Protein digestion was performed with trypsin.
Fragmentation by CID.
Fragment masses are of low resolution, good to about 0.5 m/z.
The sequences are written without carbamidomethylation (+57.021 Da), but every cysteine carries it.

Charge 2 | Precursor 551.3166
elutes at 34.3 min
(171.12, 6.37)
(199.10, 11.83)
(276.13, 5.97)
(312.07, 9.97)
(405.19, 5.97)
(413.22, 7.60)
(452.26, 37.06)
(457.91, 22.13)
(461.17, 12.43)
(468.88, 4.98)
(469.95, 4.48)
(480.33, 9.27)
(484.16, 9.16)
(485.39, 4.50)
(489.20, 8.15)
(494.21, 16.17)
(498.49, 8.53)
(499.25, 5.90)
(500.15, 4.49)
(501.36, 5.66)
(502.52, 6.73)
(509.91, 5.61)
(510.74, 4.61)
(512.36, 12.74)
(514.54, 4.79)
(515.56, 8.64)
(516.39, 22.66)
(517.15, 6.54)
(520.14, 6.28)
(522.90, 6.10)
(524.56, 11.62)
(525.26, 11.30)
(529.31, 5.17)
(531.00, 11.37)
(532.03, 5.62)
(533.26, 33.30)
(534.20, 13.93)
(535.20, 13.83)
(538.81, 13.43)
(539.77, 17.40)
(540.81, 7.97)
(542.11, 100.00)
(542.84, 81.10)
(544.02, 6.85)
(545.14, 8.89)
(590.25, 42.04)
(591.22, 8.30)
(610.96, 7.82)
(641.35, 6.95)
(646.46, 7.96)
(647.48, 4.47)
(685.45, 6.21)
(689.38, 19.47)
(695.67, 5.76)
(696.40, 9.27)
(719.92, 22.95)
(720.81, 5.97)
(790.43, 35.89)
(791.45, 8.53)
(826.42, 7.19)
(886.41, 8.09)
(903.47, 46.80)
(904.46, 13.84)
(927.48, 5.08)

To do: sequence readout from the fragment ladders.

Precursor record: m/z 551.3166 | charge 2+ | neutral mass 1100.619 Da.

y ladder, starting at 19.018 for water plus a proton, read from the C-terminus:
y2 276.13: +257.11 = perhaps A + W, or C(+57.02) + P, or E + K/Q, or R + T (order unknown)
y4 461.17: +185.04 = perhaps A + N, or G + K/Q (order unknown)
y5 590.25: +129.08 = E
y6 689.38: +99.13 = V
y7 790.43: +101.05 = T
y8 903.47: +113.04 = L/I
The last y ion falls 198.16 short of MH+, which corresponds to perhaps P + T, or V + V (order unknown)

Starting from a proton (1.007), the b series reads from the N-terminus:
b2 199.10: +198.09 = perhaps P + T, or V + V (order unknown)
b3 312.07: +112.97 = L/I
b4 413.22: +101.15 = T
b5 512.36: +99.14 = V
b6 641.35: +128.99 = E
b8 826.42: +185.07 = perhaps A + N, or G + K/Q (order unknown)
b9 927.48: +101.06 = T
Subtracting water and the last b ion from MH+: 156.14 = R

These singly charged ions give only part of the sequence: (198.09 Da)LTVE(185.07 Da)TR. Leu and Ile weigh the same, so both are written L.

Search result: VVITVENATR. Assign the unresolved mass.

198.09 = VV (calculated 198.137)
185.07 = NA (calculated 185.080)
Calculated mass 1100.619 Da; observed 1100.619 Da.

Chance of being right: 99%
Assigned peaks: y2 = 276.13, y4 = 461.17, y5 = 590.25, y6 = 689.38, y7 = 790.43, y8 = 903.47, y8²⁺ = 452.26, b2 = 199.10, b3 = 312.07, b4 = 413.22, b5 = 512.36, b6 = 641.35, b8 = 826.42, b9 = 927.48, y8-NH3 = 886.41, b5-H2O = 494.21, a2 = 171.12, precursor-H2O²⁺ = 542.11, y5 isotope = 591.22, y7 isotope = 791.45, y8 isotope = 904.46